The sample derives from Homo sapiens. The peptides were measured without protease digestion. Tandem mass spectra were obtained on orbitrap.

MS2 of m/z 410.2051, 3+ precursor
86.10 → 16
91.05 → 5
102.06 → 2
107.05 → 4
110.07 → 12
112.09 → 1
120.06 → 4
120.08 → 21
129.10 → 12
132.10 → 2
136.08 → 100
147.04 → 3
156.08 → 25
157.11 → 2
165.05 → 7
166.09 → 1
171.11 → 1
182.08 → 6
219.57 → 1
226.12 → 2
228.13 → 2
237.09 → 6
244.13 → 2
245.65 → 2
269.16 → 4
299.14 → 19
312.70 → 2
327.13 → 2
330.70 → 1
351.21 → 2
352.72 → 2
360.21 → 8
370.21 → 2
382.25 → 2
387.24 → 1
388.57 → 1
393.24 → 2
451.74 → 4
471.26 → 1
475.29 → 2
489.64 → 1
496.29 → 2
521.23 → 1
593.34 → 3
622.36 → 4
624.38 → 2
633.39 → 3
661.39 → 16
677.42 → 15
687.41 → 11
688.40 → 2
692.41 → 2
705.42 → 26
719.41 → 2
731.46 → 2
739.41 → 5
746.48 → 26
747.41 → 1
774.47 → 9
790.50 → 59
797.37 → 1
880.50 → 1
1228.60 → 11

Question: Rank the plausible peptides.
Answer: YYYDKNIIH
Certainty: 99%

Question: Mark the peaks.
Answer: {"156.08": "y1", "269.16": "y2", "382.25": "y3", "496.29": "y4", "624.38": "y5", "312.70": "y5(2+)", "739.41": "y6", "370.21": "y6(2+)", "451.74": "y7(2+)", "327.13": "b2", "299.14": "a2", "1228.60": "precursor", "471.26": "internal DKNI", "521.23": "internal YDKN", "86.10": "Imm-L/I", "110.07": "Imm-H", "136.08": "Imm-Y"}

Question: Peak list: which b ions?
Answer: b2.

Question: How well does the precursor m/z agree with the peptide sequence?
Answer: Error in ppm: +0.9 (calculated m/z 410.2048).